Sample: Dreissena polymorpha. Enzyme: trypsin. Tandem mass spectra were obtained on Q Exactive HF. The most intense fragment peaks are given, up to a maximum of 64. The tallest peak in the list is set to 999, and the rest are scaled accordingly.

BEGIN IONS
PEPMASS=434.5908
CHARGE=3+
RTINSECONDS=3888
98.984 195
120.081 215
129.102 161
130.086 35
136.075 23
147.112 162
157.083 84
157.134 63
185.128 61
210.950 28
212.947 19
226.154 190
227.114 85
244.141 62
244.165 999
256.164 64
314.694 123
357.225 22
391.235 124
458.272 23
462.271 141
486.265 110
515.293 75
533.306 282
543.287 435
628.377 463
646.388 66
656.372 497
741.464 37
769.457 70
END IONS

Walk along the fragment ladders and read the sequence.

Converting the precursor at m/z 434.5908 (3+) to neutral mass gives 1300.751 Da.

The y ions, taken from the C-terminus, build up from water plus a proton (19.018):
y1 147.112: +128.094 = K
y2 244.165: +97.053 = P
y3 391.235: +147.070 = F
y4 462.271: +71.036 = A
y5 533.306: +71.035 = A
y6 646.388: +113.082 = L/I
Beyond the last y ion, up to the whole peptide (MH+): 655.37 = a gap, left open

Reading the b ions from the N-terminus, with a proton (1.007) as the start:
b2 244.141: +243.134 = a gap that may be D + K, or R + S (this step gives no order)
b3 357.225: +113.084 = L/I
b4 486.265: +129.040 = E
b5 543.287: +57.022 = G
b6 656.372: +113.085 = L/I
b7 769.457: +113.085 = L/I

Putting the steps together: [243.134]LEGLLAAFPK. This is not a full sequence. L = Leu or Ile.

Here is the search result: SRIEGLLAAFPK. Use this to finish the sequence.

Gap 243.134 -> SR (243.133)
Calculated mass 1300.750 Da; observed 1300.751 Da.

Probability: 99%
Assigned peaks: 244.165 y2+; 656.372 b6+; 628.377 a6+; 543.287 b5+; 533.306 y5+; 120.081 imm(F); 226.154 y2-H2O+; 147.112 y1+; 129.102 y1-H2O+; 462.271 y4+; 391.235 y3+; 486.265 b4+; 227.114 b2-NH3+; 515.293 a5+; 769.457 b7+; 646.388 y6+; 256.164 int. LAA; 157.134 int. LA-CO; 244.141 b2+; 185.128 int. LA; 741.464 a7+; 130.086 y1-NH3+; 458.272 a4+; 357.225 b3+